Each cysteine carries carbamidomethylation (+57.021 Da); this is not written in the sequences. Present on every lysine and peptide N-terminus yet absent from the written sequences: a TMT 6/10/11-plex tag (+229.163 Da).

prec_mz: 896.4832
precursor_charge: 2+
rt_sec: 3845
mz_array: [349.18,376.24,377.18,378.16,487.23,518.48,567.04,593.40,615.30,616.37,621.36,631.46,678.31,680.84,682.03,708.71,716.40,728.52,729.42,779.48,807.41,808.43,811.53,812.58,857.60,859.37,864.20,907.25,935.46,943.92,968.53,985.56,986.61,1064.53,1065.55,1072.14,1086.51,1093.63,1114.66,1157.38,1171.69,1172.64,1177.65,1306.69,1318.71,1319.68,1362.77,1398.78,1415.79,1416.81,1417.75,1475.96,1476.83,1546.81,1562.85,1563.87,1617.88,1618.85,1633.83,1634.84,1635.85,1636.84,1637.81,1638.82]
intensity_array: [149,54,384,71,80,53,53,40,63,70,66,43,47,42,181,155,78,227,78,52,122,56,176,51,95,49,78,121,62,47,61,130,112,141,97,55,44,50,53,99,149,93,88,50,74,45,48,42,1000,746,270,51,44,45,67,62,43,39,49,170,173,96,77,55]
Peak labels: 1415.79 is y(13); 1416.81 is y(13) isotope; 377.18 is b(1); 728.52 is y(7); 708.71 is y(13)²⁺; 1171.69 is y(11); 349.18 is a(1); 1064.53 is b(7); 985.56 is y(9); 807.41 is b(5); 1065.55 is b(7) isotope; 857.60 is y(8); 1172.64 is y(11) isotope; 1177.65 is b(8); 487.23 is y(5); 729.42 is y(7) isotope; 1318.71 is y(12); 378.16 is b(1) isotope; 621.36 is b(3); 615.30 is y(6); 935.46 is b(6); 968.53 is y(9)-NH3; 808.43 is b(5) isotope; 1114.66 is y(10); 779.48 is a(5); 1362.77 is b(10); 678.31 is b(4); 1319.68 is y(12) isotope; 1546.81 is b(12); 1617.88 is b(13); 1398.78 is y(13)-NH3; 593.40 is a(3); 1618.85 is b(13) isotope
Best hit: FPFGEQELQGIAAR 99%
Modified residues: only the fixed ones | Molecular formula: C79[13C]4H127N20[15N]O23 | Calculated mass: 1790.9518 Da | Precursor error: +0.0 ppm | Explained intensity: 64% | Backbone bonds with an ion: 12 of 13 | Precursor neutral mass: 1790.952 Da

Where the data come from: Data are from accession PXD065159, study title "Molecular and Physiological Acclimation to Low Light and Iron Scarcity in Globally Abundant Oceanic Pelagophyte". Taxonomy: Pelagomonas calceolata. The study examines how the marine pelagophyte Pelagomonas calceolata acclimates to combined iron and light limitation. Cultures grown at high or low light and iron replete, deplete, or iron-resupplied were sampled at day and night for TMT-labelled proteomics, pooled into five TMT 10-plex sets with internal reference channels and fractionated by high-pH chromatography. Sample conditions: strain: CCMP1756; material: cells; medium: Aquil synthetic seawater; mixed conditions: iron replete, deplete and resupply at high and low light, day and night, plus pooled reference; fraction: 3. Proteins were cut into peptides with trypsin. Acquisition details: instrument LTQ Orbitrap Velos, fragmentation CID. Low-resolution MS/MS; allow 0.5 m/z on fragment masses.